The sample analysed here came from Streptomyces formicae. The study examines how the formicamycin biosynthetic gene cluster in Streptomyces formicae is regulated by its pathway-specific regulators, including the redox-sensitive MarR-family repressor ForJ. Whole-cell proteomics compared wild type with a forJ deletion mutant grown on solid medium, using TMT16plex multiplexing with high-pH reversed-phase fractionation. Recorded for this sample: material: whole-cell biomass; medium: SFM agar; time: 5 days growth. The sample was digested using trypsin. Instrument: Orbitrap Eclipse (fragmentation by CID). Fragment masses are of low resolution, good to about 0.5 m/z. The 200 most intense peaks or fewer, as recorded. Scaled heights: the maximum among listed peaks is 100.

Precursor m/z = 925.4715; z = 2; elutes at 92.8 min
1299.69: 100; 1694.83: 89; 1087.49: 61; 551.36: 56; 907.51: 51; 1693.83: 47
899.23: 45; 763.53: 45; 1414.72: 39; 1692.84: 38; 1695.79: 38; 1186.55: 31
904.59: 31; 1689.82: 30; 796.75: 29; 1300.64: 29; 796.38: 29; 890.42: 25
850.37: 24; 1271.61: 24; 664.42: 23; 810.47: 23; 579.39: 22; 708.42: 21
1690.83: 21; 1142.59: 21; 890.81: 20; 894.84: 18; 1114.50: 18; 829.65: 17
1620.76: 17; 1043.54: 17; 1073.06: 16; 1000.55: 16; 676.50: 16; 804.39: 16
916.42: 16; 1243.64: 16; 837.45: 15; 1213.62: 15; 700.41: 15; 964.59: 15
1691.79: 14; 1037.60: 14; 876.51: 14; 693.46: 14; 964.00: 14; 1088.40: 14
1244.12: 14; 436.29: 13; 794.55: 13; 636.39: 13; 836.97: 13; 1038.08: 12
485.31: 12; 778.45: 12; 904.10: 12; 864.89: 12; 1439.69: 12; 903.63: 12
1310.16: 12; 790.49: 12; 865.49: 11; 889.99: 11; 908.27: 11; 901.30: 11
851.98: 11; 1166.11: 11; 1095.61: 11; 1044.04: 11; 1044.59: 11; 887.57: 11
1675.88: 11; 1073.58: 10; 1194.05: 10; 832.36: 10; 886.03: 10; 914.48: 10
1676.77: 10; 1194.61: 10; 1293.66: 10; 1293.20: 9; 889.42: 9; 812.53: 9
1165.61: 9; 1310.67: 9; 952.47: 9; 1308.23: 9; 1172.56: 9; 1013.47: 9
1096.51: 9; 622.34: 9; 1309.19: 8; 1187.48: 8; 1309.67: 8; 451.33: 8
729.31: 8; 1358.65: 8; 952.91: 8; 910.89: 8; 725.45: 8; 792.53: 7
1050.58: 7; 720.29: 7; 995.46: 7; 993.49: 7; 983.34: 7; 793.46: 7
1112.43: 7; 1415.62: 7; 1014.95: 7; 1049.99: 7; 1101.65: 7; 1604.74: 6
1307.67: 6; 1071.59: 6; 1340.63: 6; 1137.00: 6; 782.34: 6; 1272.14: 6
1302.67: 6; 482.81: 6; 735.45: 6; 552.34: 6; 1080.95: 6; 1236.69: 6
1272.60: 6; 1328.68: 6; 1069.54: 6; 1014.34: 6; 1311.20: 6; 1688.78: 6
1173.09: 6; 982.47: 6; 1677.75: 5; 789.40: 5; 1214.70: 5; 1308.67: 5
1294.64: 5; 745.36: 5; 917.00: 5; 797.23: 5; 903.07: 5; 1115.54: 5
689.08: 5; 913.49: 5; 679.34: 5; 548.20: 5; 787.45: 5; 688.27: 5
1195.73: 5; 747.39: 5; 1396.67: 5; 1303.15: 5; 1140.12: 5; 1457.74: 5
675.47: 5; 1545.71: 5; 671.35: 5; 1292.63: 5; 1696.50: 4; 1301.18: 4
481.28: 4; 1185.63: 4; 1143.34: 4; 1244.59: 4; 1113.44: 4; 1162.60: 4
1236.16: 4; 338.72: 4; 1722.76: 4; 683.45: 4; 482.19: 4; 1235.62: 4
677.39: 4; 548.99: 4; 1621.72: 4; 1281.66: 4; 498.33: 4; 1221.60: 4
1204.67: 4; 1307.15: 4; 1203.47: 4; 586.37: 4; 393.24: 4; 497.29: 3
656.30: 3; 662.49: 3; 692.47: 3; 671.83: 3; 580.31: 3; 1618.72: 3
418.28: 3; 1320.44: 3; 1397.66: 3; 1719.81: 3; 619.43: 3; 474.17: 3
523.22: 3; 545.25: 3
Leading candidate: (tmtpro)-MDLVSYEESVFAR (high, 99%)
Molecular formula: C76[13C]7H129N17[15N]2O26S; Mass error: +1.7 ppm; Bonds covered: 12 of 12; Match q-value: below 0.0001; Source protein: sulfate adenylyltransferase (KY5_6342c, A0A291QHS1); Protein's organism: Streptomyces formicae; Neutral mass: 1848.928 Da; Order not fixed by the main ion series: none
What each peak is:
y3+ 393.24
y5+ 579.39
y6+ 708.42
y7+ 837.45
y8+ 1000.55
y9+ 1087.49
y10+ 1186.55
y11+ 1299.69
y12+ 1414.72
b1+ 436.29
b2+ 551.36
b3+ 664.42
b4+ 763.53
b5+ 850.37
b6+ 1013.47
b7+ 1142.59
b8+ 1271.61
b9+ 1358.65
b10+ 1457.74
b11+ 1604.74
b12+ 1675.88
y8-H2O+ 982.47
y9-H2O+ 1069.54
y11-H2O+ 1281.66
y12-H2O+ 1396.67
b4-H2O+ 745.36
b6-H2O+ 995.46
b9-H2O+ 1340.63
b10-H2O+ 1439.69
a2+ 523.22
a3+ 636.39
a4+ 735.45
p-H2O++ 916.42
b2+ isotope 552.34
y5+ isotope 580.31
b6+ isotope 1014.34
y9+ isotope 1088.40
y10+ isotope 1187.48
y11+ isotope 1300.64
y12+ isotope 1415.62
b12+ isotope 1676.77